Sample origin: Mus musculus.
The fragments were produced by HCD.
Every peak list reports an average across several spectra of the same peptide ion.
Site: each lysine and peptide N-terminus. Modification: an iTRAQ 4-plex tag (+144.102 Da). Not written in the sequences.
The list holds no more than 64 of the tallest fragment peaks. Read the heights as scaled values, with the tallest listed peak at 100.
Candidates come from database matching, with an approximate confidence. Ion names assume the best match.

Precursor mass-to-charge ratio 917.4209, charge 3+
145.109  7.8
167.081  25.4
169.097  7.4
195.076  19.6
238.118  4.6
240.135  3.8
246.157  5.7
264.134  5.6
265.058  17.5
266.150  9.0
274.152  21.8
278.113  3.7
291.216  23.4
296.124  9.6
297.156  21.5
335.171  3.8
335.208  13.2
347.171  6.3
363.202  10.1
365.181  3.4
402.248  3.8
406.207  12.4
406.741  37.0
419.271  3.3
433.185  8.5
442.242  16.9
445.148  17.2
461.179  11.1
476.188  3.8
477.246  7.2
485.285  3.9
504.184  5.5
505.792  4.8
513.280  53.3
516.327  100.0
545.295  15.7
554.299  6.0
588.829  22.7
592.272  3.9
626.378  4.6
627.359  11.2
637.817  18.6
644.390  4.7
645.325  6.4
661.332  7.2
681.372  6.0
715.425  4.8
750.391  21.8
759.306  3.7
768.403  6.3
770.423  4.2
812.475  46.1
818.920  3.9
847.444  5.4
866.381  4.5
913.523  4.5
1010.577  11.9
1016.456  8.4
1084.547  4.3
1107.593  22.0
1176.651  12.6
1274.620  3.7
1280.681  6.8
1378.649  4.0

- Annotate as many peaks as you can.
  {"291.22": "y1 +K", "419.27": "y2 +Q", "516.33": "y3 +P", "644.39": "y4 +Q", "715.43": "y5 +A", "812.48": "y6 +P", "406.74": "y6 2+", "913.52": "y7 +T", "1010.58": "y8 +P", "505.79": "y8 2+", "1274.62": "y10 +PS[+79.9663]", "637.82": "y10 2+", "274.15": "b1 +E", "442.24": "b3 +PA", "513.28": "b4 +A", "681.37": "b6 +PA", "1016.46": "b9 +S[+79.9663]PA", "402.25": "y2-NH3", "626.38": "y4-H2O", "627.36": "y4-NH3", "1176.65": "y10-H3PO4", "588.83": "y10-H3PO4 2+", "818.92": "y14-H3PO4 2+", "750.39": "b7-H3PO4", "847.44": "b8-H3PO4", "1378.65": "b13-H3PO4", "246.16": "a1", "485.29": "a4", "169.10": "int PA", "240.14": "int PAA", "265.06": "int S[+79.9663]P", "266.15": "int PAP", "297.16": "int PAQ", "461.18": "int PS[+79.9663]PV", "504.18": "int PAS[+79.9663]PA", "145.11": "cleaved tag"}

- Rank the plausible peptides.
  1. EPAAPAS[+79.9663]PAPS[+79.9663]PVPS[+79.9663]PTPAQPQK (confidence 99%)